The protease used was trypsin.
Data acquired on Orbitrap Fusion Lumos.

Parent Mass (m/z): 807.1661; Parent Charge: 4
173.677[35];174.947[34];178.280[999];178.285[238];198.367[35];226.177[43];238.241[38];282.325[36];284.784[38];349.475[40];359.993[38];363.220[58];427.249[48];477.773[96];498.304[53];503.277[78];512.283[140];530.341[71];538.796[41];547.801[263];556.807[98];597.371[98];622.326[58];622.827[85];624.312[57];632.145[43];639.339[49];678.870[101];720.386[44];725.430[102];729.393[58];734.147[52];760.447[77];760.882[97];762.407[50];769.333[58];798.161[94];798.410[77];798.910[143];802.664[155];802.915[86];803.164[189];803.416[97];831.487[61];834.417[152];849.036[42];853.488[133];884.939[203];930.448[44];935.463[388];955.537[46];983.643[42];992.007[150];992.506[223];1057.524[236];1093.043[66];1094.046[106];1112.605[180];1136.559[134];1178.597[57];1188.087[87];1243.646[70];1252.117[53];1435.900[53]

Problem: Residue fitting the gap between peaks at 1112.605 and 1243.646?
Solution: The gap amounts to 131.041; the matching residue is methionine (M) at residue mass 131.040.

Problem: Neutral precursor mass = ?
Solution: The expression (m/z − 1.00728) × 4 evaluates to 3224.635 Da.

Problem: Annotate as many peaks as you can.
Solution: 363.220 is b6++; 427.249 is b7++; 477.773 is b8++; 498.304 is b4; 512.283 is b9-H2O++; 530.341 is y4; 547.801 is b10-H2O++; 556.807 is b10++; 597.371 is b5; 622.326 is b11++; 622.827 is b11++ M+1; 639.339 is y11++; 678.870 is b12++; 720.386 is b13-H2O++; 725.430 is b6; 729.393 is b13++; 760.447 is y6; 760.882 is y13++; 802.664 is p-H2O++++; 802.915 is p-NH3++++; 803.164 is p-NH3++++ M+1; 803.416 is p-NH3++++ M+2; 831.487 is y7; 834.417 is y14++; 853.488 is b7; 884.939 is y15++; 935.463 is y16++; 992.007 is y17++; 992.506 is y17++ M+1; 1057.524 is y18++; 1093.043 is y19++; 1112.605 is b10; 1136.559 is y20++; 1178.597 is y10; 1243.646 is b11

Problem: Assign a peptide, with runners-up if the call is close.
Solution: RLVEVQQTSAMLTTFNEVDMTAVMNLRK (0.99)